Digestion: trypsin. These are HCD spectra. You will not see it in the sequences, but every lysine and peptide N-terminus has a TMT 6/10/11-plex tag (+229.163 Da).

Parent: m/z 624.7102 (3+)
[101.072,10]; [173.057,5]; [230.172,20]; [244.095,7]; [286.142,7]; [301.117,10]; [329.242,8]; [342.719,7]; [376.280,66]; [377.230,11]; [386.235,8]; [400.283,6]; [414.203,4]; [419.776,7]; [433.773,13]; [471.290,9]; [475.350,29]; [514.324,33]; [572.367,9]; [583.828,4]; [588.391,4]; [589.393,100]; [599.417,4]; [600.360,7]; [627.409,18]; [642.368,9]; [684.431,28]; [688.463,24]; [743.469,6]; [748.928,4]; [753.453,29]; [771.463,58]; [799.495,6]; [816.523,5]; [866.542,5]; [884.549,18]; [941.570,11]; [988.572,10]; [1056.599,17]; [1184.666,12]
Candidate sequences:
#1 VANLGSLGDQVNVK, 0.99
Mods: only the fixed ones | Precursor mass error: +11.0 ppm | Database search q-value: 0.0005 | Precursor neutral mass: 1871.109 Da
Peak assignments: 101.07 is imm Q, 173.06 is int. GD, 230.17 is whole tag, 244.10 is int. DQ, 286.14 is int. LGD, 301.12 is int. GDQ, 329.24 is b1, 376.28 is y1, 400.28 is b2, 414.20 is int. LGDQ, 475.35 is y2, 514.32 is b3, 572.37 is y3-NH3, 589.39 is y3, 599.42 is a4, 627.41 is b4, 684.43 is b5, 688.46 is y4, 743.47 is a6, 753.45 is b6-H2O, 771.46 is b6, 799.50 is y5-NH3, 816.52 is y5, 866.54 is b7-H2O, 884.55 is b7, 941.57 is b8, 988.57 is y7, 1056.60 is b9, 1184.67 is b10